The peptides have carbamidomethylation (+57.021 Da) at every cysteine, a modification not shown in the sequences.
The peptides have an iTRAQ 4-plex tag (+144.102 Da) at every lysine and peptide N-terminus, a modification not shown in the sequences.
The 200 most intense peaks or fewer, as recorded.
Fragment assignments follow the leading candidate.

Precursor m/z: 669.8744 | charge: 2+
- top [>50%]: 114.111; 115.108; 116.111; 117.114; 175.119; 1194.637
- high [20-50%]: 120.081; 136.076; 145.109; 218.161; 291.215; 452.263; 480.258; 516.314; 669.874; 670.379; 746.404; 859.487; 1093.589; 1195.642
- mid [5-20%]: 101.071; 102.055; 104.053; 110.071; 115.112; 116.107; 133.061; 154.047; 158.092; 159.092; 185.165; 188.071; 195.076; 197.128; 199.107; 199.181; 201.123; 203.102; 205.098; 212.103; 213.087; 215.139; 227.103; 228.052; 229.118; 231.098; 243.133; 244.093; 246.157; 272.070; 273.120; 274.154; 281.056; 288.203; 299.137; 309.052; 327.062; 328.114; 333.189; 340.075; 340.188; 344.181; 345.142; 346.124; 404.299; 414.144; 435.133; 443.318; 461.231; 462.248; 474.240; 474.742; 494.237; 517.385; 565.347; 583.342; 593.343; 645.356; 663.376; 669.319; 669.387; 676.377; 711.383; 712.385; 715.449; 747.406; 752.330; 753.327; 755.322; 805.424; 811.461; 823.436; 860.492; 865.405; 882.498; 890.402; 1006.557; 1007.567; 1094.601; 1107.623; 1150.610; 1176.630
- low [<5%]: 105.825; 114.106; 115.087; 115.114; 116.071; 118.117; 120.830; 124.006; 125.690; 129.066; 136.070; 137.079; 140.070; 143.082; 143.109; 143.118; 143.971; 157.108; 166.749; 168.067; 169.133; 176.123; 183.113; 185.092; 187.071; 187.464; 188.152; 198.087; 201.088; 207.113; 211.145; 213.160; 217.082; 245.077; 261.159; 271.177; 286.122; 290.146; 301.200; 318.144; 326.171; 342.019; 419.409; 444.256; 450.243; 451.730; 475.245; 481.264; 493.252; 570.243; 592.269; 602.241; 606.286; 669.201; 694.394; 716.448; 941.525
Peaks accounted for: y1 = 175.119, y2 = 290.146, y4 = 516.314, y5 = 645.356, y6 = 746.404, y7 = 859.487, y8 = 1006.557, y9 = 1093.589, b1 = 246.157, b2 = 333.189, b3 = 480.258, b4 = 593.343, b5 = 694.394, b6 = 823.436, y1-H2O = 157.108, y1-NH3 = 158.092, y2-NH3 = 273.120, b3-H2O = 462.248, b5-H2O = 676.377, b6-H2O = 805.424, a1 = 218.161, a3 = 452.263, a4 = 565.347, p 2+ = 669.874, internal LTE-H2O = 326.171, internal LTE = 344.181, Imm-E = 102.055, Imm-F = 120.081, intact tag = 145.109, reporter ion = 114.106, reporter ion = 114.111, reporter ion = 115.108, reporter ion = 115.112, reporter ion = 115.114, reporter ion = 116.107, reporter ion = 116.111, reporter ion = 117.114, reporter ion M+1 = 118.117, y1 M+1 = 176.123, b3 M+1 = 481.264, p 2+ M+1 = 670.379, y6 M+1 = 747.406, y7 M+1 = 860.492, y8 M+1 = 1007.567, y9 M+1 = 1094.601
Match: TSFLTELIDR 0.99
Elemental formula: C57[13C]3H99N14[15N]O19; Precursor error: +2.2 ppm; Intensity explained: 53%; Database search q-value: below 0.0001; From protein: Serine/threonine-protein kinase 25 (Stk25, Q9Z2W1); Protein positions: 277-286; Organism: Mus musculus; Observed mass: 1337.734 Da; Residues whose order the peaks leave open: none

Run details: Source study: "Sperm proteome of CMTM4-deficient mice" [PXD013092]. Biological source: Mus musculus. Conditions of this sample: material: sperm; itraq mix: Cmtm4 knockout and wild type. The peptides come from proteins digested with trypsin. What were the spectra measured on? Q Exactive.